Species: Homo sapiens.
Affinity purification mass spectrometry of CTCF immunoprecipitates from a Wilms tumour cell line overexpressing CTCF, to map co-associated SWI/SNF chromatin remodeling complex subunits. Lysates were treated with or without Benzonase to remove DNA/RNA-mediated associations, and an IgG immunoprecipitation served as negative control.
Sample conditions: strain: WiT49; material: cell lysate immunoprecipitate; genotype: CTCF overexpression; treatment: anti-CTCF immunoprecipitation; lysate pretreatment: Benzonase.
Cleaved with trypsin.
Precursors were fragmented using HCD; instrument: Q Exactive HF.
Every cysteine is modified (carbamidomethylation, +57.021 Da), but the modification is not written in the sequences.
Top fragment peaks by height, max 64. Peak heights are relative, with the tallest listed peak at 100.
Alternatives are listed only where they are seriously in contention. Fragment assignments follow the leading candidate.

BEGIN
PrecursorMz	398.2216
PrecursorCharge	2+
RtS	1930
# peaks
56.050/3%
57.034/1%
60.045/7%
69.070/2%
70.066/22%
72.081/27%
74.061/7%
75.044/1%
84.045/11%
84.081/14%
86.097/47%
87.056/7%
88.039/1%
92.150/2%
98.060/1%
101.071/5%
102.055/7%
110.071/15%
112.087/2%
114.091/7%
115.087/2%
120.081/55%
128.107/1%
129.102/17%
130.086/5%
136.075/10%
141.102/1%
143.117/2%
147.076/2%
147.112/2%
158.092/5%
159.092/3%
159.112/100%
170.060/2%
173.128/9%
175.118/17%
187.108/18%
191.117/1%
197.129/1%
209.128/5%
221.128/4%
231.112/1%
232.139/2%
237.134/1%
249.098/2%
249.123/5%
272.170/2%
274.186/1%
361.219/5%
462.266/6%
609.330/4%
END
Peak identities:
- 175.118: y1 +R
- 274.186: y2 +V
- 361.219: y3 +S
- 462.266: y4 +T
- 609.330: y5 +F
- 187.108: b2 +SV
- 158.092: y1-NH3
- 60.045: a1
- 159.112: a2
- 221.128: int(FT-CO)
- 231.112: int(FT-H2O)
- 249.123: int(FT)
- 72.081: imm V
- 74.061: imm T
- 112.087: imm R-NH3
- 120.081: imm F
Sequence: SVFTSVR (moderate, 75%)
Neutral mass: 794.429 Da